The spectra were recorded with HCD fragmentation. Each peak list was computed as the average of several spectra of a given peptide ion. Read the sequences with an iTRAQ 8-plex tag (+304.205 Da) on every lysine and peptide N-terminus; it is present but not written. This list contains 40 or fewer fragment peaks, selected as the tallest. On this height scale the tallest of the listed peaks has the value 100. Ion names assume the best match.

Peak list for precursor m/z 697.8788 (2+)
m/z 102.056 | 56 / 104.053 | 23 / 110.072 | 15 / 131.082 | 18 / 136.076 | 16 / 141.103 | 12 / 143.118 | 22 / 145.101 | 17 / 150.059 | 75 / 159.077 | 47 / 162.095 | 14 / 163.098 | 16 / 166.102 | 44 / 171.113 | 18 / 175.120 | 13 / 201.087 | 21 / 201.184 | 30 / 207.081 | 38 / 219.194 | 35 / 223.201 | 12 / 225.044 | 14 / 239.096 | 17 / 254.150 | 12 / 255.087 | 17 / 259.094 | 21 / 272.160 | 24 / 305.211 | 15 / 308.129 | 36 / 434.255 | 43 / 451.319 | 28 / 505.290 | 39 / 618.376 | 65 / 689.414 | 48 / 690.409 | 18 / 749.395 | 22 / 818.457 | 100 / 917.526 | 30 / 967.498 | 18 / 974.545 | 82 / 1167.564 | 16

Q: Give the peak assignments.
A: {"102.056": "imm. E", "104.053": "imm. M", "131.082": "internal-TG-CO", "143.118": "internal-GI-CO", "150.059": "y1", "159.077": "internal-TG", "171.113": "internal-GI", "201.087": "internal-AE", "207.081": "y2", "254.150": "internal-GIT-H2O", "272.160": "internal-GIT", "305.211": "intact tag", "308.129": "y3", "434.255": "b1", "505.290": "b2", "618.376": "b3", "689.414": "b4", "690.409": "b4 isotope", "818.457": "b5", "917.526": "b6", "974.545": "b7"}

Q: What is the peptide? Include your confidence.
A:
1. EALAEVGITGM, 99%

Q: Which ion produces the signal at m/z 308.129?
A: At m/z 308.129: y3, corresponding to the last 3 residues (TGM), charge 1+.

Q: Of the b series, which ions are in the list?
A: b1, b2, b3, b4, b5, b6 and b7.

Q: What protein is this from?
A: Nitrogen regulatory protein P-II 1 (glnB, P0A9Z1), residues 18 to 28.

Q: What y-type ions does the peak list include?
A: y1, y2 and y3.